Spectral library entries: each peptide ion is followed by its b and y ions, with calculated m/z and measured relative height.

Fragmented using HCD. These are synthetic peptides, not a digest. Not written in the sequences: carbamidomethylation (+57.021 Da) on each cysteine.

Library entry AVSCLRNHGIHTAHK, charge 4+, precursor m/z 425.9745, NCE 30
(147.113,27%) y1; (171.113,29%) b2; (284.172,10%) y2; (297.161,12%) y5 2+; (355.209,5%) y3; (382.214,6%) y7 2+; (428.574,2%) y11 3+; (456.257,20%) y4
(469.735,13%) b8 2+; (481.918,6%) y12 3+; (510.928,100%) y13 3+; (543.951,18%) y14 3+; (585.816,2%) y10 2+; (593.315,27%) y5; (642.358,12%) y11 2+; (673.841,2%) b12 2+
(706.399,7%) y6; (722.373,7%) y12 2+; (763.421,10%) y7; (765.889,10%) y13 2+; (938.463,21%) b8

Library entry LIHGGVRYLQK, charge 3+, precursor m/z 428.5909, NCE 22
(147.113,3%) y1; (227.175,9%) b2; (364.234,6%) b3; (460.769,20%) y8 2+; (505.301,3%) b9 2+; (529.299,100%) y9 2+; (569.330,6%) b10 2+; (585.841,9%) y10 2+
(920.531,1%) y8

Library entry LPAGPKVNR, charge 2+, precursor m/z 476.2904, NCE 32
(175.119,4%) y1; (211.144,6%) b2; (282.181,2%) b3; (289.162,1%) y2; (307.193,2%) y5 2+; (335.703,10%) y6 2+; (339.203,2%) b4; (371.222,12%) y7 2+
(388.230,2%) y3; (419.748,100%) y8 2+; (613.378,9%) y5; (670.399,16%) y6; (741.437,24%) y7; (838.489,9%) y8

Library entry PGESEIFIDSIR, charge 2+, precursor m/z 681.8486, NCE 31
(155.081,50%) b2; (175.119,37%) y1; (284.124,64%) b3; (288.203,6%) y2; (371.156,23%) b4; (375.235,48%) y3; (490.262,27%) y4; (500.199,34%) b5
(603.346,32%) y5; (613.283,15%) b6; (750.414,100%) y6; (760.351,7%) b7; (863.499,61%) y7; (988.462,4%) b9; (992.541,31%) y8; (1079.573,58%) y9
(1208.616,20%) y10; (1265.637,58%) y11

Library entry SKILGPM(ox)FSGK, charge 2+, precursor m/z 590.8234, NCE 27
(147.113,2%) y1; (204.134,4%) y2; (216.134,75%) b2; (291.166,5%) y3; (329.218,51%) b3; (426.718,2%) y8 2+; (438.235,4%) y4; (442.302,36%) b4
(483.260,3%) y9 2+; (499.324,10%) b5; (547.307,8%) y10 2+; (682.323,26%) y6; (739.344,100%) y7; (743.412,1%) b7; (852.428,99%) y8; (965.512,71%) y9
(977.512,2%) b9; (1034.534,1%) b10

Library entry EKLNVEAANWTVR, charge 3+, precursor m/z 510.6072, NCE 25
(175.119,14%) y1; (258.145,3%) b2; (274.187,21%) y2; (281.161,12%) y4 2+; (292.674,1%) b5 2+; (338.182,19%) y5 2+; (357.195,8%) b6 2+; (371.229,4%) b3
(373.701,7%) y6 2+; (375.235,89%) y3; (392.714,12%) b7 2+; (409.219,6%) y7 2+; (428.232,3%) b8 2+; (473.741,2%) y8 2+; (485.272,10%) b4; (523.275,1%) y9 2+
(561.314,98%) y4; (578.293,5%) b10 2+; (584.340,17%) b5; (628.817,8%) b11 2+; (675.357,100%) y5; (678.351,5%) b12 2+; (713.383,17%) b6; (746.394,42%) y6
(784.420,27%) b7; (817.432,55%) y7; (855.457,16%) b8; (946.474,7%) y8; (969.500,14%) b9

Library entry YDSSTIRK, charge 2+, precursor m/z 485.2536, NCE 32
(147.113,77%) y1; (279.098,32%) b2; (346.208,16%) y6 2+; (403.722,15%) y7 2+; (604.378,19%) y5; (691.410,100%) y6; (806.437,65%) y7

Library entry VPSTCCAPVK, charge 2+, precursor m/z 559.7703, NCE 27
(147.113,3%) y1; (197.128,6%) b2; (284.160,1%) b3; (343.234,4%) y3; (461.710,2%) y8 2+; (510.236,100%) y9 2+; (574.302,2%) y5; (734.332,4%) y6
(776.307,2%) b7; (835.380,6%) y7; (922.412,20%) y8; (972.428,2%) b9; (1019.465,7%) y9

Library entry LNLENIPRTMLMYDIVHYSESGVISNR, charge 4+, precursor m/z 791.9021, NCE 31
(175.119,7%) y1; (228.134,100%) b2; (289.162,1%) y2; (341.218,13%) b3; (376.194,16%) y3; (470.261,7%) b4; (489.278,19%) y4; (584.304,6%) b5
(588.346,4%) y5; (591.819,3%) b10 2+; (624.802,50%) y11 2+; (645.368,10%) y6; (648.361,1%) b11 2+; (674.336,11%) y12 2+; (697.388,4%) b6; (730.878,14%) y13 2+
(732.400,20%) y7; (788.392,10%) y14 2+; (823.407,47%) y21 3+; (861.102,9%) y22 3+; (861.442,31%) y8; (869.923,10%) y15 2+; (899.116,54%) y23 3+; (930.472,3%) b24 3+
(935.444,10%) y16 2+; (942.130,51%) y24 3+; (948.474,51%) y9; (959.482,6%) b25 3+; (979.825,69%) y25 3+; (991.986,9%) y17 2+; (1017.839,37%) y26 3+; (1111.538,50%) y10
(1248.597,27%) y11; (1347.665,6%) y12